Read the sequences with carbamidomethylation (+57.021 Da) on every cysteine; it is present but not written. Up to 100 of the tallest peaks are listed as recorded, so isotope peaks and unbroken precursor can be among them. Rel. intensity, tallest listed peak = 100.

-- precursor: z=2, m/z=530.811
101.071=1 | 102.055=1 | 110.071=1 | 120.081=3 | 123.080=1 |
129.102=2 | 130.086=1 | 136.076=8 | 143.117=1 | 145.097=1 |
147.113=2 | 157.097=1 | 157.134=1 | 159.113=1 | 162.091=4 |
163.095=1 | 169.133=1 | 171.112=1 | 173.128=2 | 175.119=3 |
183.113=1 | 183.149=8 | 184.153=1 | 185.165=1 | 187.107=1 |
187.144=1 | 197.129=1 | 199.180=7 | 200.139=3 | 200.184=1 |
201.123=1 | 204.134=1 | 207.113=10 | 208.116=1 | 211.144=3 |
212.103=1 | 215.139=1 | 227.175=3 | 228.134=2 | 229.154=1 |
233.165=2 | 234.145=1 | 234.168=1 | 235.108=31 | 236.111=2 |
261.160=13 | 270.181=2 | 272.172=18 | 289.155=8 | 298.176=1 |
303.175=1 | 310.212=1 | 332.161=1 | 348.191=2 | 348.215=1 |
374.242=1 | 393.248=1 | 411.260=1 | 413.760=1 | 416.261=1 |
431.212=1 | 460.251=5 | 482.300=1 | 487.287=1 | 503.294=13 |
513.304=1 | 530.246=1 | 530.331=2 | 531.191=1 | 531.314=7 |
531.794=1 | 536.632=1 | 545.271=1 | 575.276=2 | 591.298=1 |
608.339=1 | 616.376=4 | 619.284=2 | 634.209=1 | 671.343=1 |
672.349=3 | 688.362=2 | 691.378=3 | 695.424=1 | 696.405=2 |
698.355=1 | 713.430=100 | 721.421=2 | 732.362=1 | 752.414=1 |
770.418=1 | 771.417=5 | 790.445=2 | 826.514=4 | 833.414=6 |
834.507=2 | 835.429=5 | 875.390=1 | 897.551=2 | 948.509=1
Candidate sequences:
  YAIPISLAGR - 0.99
Modified residues: none; Matched intensity: 59%; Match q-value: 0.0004; Observed mass: 1059.607 Da
Peaks accounted for: 175.12: y(1) | 303.18: y(3) | 416.26: y(4) | 503.29: y(5) | 616.38: y(6) | 713.43: y(7) | 826.51: y(8) | 413.76: y(8)^2 | 897.55: y(9) | 235.11: b(2) | 348.19: b(3) | 695.42: y(7)-18 | 696.41: y(7)-17 | 348.22: y(7)-18^2 | 207.11: a(2) | 173.13: int(IS-28) | 183.11: int(IS-18) | 183.15: int(IP-28) | 201.12: int(IS) | 211.14: int(IP) | 298.18: int(PIS) | 411.26: int(IPIS) | 482.30: int(PISLA) | 136.08: immonium Y | 184.15: int(IP-28) isotope | 208.12: a(2) isotope | 236.11: b(2) isotope

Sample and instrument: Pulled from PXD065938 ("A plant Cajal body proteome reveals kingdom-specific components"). Sample: Nicotiana benthamiana. Sample details: material: leaf nuclear fractions and isolated Cajal bodies; extract: fluorescence-activated sorted nuclei and particles, crosslink reversed; method: label-free, Orbitrap Exploris 480, top20 HCD; pooled peak list. Digestion of the proteins employed trypsin. Where isotope peaks gave a fragment's charge, it was converted to its singly charged m/z.